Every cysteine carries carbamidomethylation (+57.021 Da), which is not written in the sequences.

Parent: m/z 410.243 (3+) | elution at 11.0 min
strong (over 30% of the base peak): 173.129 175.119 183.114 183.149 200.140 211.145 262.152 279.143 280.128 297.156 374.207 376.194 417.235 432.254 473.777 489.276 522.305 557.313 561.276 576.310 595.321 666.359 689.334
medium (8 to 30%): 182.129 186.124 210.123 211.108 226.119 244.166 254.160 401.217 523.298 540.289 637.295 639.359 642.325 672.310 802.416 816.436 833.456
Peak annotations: {"y1 +R": 175.119, "y4 +PER": 557.313, "y6 +YI": 833.456, "y6^2": 417.235, "y7^2 +I": 473.777, "y8^2 +P": 522.305, "b2 +GK": 186.124, "y4-NH3": 540.289, "y6-NH3": 816.436, "internal PIY": 374.207}
Match: GKPIYIPERR - 99%
Modified residues: none
Formula: C56H93N17O14

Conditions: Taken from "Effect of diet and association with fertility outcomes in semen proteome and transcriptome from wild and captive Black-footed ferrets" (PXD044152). The sample comes from Mustela nigripes. Sample conditions: material: semen (pooled by diet group); method: C18 nanoLC 60 min, Orbitrap Exploris 480, data-dependent acquisition. Digestion protease: trypsin.